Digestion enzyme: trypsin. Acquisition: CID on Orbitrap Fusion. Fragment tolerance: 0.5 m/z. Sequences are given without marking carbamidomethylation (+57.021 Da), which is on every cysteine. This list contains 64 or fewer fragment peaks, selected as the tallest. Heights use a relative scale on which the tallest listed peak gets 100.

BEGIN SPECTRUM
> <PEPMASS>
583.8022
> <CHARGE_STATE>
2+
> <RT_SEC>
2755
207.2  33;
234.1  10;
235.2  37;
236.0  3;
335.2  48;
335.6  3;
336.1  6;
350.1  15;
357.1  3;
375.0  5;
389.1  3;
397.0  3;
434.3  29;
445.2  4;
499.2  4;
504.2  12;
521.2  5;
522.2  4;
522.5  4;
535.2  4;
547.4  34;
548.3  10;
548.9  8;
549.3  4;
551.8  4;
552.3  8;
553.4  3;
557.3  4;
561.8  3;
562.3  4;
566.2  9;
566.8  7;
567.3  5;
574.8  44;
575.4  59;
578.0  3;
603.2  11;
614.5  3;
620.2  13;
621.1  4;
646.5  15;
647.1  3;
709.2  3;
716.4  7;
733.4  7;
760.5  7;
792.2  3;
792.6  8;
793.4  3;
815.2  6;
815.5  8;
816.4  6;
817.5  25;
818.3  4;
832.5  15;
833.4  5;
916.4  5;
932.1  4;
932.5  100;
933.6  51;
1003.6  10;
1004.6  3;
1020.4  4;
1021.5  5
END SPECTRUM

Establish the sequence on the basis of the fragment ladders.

For the precursor at m/z 583.8022 in charge state 2+, the neutral mass is 1165.590 Da.

Series: y; read from: C-terminus; start: water plus a proton (19.018):
y2 234.1: +215.1 = maybe K/Q + S, or N + T; order not shown
y3 335.2: +101.1 = T
y4 434.3: +99.1 = V
y5 547.4: +113.1 = L/I
y6 646.5: +99.1 = V
y7 760.5: +114.0 = N
y8 817.5: +57.0 = G
y9 932.5: +115.0 = D
y10 1003.6: +71.1 = A
Final y -> MH+: 163.0 = Y

With a proton (1.007) as the starting point, the b ladder from the N-terminus reads:
b2 235.2: +234.2 = maybe A + Y, or F + S, or H + P, or M(+15.99) + S; order not shown
b3 350.1: +114.9 = D
b5 521.2: +171.1 = maybe G + N; order not shown
b6 620.2: +99.0 = V
b7 733.4: +113.2 = L/I
b8 832.5: +99.1 = V
(MH+ - H2O) less the final b ion: 316.1 = maybe C(+57.02) + R; order not shown

Combined: YADGNVLVT<gap 215.1>. These steps give only the mass of each gap. L stands for leucine or isoleucine, which have the same mass.

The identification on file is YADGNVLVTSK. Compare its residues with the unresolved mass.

215.1: SK, 215.127 by calculation
The peptide's calculated mass is 1165.598 Da.

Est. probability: 99%
Fragment assignments: 207.2 (a2), 234.1 (y2), 235.2 (b2), 335.2 (y3), 350.1 (b3), 389.1 (b4-H2O), 434.3 (y4), 504.2 (b5-NH3), 521.2 (b5), 547.4 (y5), 548.3 (y5 iso1), 574.8 (precursor-H2O++), 603.2 (b6-NH3), 620.2 (b6), 621.1 (b6 iso1), 646.5 (y6), 716.4 (b7-NH3), 733.4 (b7), 760.5 (y7), 817.5 (y8), 818.3 (y8 iso1), 832.5 (b8), 833.4 (b8 iso1), 916.4 (b9-NH3), 932.5 (y9), 1003.6 (y10), 1004.6 (y10 iso1)